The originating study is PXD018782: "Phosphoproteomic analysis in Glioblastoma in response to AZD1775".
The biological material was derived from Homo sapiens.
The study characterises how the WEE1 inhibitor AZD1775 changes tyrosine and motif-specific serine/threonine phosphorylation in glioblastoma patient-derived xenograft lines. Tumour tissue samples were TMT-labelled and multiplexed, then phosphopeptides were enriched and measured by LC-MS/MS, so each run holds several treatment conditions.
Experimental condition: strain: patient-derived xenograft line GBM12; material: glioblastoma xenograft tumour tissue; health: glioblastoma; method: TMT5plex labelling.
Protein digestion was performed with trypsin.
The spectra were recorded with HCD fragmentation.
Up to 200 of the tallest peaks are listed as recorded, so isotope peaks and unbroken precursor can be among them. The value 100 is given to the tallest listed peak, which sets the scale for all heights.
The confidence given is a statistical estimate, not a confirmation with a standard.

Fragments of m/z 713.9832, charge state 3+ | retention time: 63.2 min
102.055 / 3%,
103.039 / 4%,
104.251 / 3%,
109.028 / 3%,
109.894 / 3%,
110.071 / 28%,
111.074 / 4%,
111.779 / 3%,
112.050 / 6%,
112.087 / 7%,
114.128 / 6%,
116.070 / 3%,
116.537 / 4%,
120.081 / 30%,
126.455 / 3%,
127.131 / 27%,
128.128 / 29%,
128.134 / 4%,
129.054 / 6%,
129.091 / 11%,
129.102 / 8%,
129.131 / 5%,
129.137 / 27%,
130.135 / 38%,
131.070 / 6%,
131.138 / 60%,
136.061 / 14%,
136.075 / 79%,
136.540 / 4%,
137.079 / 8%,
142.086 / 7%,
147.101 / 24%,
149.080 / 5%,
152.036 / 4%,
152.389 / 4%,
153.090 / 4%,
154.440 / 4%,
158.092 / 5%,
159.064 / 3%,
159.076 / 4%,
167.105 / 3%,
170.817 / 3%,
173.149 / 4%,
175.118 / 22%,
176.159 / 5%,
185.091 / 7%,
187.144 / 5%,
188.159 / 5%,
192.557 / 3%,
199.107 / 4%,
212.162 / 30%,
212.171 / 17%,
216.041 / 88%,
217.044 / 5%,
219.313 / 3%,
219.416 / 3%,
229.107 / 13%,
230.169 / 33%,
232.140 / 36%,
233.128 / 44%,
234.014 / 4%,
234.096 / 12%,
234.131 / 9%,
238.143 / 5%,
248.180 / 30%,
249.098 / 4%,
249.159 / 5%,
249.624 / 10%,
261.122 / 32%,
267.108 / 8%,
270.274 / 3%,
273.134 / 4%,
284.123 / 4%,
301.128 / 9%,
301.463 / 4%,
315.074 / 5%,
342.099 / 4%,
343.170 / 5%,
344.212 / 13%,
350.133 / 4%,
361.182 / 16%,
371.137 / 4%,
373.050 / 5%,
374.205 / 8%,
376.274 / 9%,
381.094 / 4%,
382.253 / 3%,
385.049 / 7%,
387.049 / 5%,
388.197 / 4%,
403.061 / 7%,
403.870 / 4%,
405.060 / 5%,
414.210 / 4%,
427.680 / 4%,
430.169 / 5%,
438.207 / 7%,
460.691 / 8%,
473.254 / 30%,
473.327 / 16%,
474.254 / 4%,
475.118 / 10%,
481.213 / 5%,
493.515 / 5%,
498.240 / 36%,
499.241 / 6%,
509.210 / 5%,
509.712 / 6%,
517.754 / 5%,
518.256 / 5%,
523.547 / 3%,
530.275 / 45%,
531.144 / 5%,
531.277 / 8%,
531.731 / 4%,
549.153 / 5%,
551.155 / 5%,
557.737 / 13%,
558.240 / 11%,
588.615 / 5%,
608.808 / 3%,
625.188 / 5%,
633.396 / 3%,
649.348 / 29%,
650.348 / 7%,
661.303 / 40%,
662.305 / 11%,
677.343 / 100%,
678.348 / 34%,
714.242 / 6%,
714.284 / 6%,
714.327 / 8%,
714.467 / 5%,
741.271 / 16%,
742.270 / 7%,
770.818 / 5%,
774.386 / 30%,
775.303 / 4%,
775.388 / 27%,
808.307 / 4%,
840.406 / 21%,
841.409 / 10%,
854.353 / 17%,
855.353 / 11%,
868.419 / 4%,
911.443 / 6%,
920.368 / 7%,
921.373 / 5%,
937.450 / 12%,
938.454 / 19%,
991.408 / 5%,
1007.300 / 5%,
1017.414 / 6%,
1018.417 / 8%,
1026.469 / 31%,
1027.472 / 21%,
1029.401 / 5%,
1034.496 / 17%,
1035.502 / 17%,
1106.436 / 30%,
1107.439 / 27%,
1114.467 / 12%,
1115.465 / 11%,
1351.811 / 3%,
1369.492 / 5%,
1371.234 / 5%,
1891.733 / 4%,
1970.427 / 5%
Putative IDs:
* [+229.1629]-NEGFYADPYLY[+79.9663]HEGR 0.65
* [+229.1629]-NEGFYADPY[+79.9663]LYHEGR 0.20
* [+229.1629]-NEGFY[+79.9663]ADPYLYHEGR 0.15
Same sequence; the site is what is uncertain.
From protein: Sickle tail protein homolog (KIAA1217, Q5T5P2)
Position in protein: 389-403
Annotated peaks (first sequence):
y(1): 175.118
y(2): 232.140
y(3): 361.182
y(4): 498.240
y(4)++: 249.624
y(5): 741.271
y(5)++: 371.137
y(6): 854.353
y(6)++: 427.680
y(7): 1017.414
y(7)++: 509.210
y(8): 1114.467
y(8)++: 557.737
b(1): 344.212
b(2): 473.254
b(3): 530.275
b(4): 677.343
b(5): 840.406
b(6): 911.443
b(7): 1026.469
y(1)-NH3: 158.092
y(3)-H2O: 343.170
y(4)-NH3: 481.213
a(4): 649.348
internal-PY-CO: 233.128
internal-HE-H2O: 249.098
internal-PY: 261.122
internal-HE: 267.108
internal-ADP: 284.123
internal-YAD: 350.133
internal-PYL: 374.205
internal-Y[+79.9663]H: 381.094
imm E: 102.055
imm H: 110.071
imm R-NH3: 112.087
imm F: 120.081
imm Y: 136.075
imm Y(ph): 216.041
whole tag: 230.169
reporter ion: 127.131
reporter ion: 128.128
reporter ion: 128.134
reporter ion: 129.131
reporter ion: 129.137
reporter ion: 130.135
reporter ion: 131.138
imm H isotope: 111.074
imm Y isotope: 137.079
imm Y(ph) isotope: 217.044
internal-PY-CO isotope: 234.131
b(2) isotope: 474.254
y(4) isotope: 499.241
y(7)++ isotope: 509.712
b(3) isotope: 531.277
y(8)++ isotope: 558.240
a(4) isotope: 650.348
b(4) isotope: 678.348
y(5) isotope: 742.270
b(5) isotope: 841.409
y(6) isotope: 855.353
b(7) isotope: 1027.472
y(8) isotope: 1115.465